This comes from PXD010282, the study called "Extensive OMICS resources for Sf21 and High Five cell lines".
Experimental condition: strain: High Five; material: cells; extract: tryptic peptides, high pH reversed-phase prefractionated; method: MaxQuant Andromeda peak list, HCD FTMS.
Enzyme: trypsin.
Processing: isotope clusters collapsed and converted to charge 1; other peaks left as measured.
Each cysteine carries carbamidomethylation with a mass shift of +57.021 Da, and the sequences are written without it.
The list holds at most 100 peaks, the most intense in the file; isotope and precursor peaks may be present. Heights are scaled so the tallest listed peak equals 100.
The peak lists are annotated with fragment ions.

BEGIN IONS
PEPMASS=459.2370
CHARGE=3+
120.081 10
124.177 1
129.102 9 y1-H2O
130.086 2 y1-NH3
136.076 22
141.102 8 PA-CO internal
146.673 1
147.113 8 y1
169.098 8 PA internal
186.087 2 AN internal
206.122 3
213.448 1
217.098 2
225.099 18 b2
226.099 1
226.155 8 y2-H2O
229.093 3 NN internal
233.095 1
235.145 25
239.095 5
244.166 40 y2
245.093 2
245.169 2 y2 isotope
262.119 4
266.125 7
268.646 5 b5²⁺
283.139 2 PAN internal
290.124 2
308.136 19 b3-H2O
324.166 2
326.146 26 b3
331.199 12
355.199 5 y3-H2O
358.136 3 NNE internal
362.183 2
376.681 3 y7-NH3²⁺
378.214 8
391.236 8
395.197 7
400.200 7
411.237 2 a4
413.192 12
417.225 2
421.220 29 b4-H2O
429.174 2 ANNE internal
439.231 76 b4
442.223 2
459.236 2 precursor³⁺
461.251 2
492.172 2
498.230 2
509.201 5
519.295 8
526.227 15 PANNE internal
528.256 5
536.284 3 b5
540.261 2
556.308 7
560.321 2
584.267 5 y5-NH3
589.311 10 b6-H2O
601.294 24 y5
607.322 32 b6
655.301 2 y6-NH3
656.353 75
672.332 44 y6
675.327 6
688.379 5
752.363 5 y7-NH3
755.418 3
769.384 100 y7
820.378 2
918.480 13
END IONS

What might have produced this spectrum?
SHTLPAPANNEPK
Reliability: firm
Other possibilities: none close

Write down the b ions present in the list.
b2, b3, b4, b5 and b6.

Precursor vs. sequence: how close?
Calculated m/z 459.2370 implies an error of 0.0 ppm.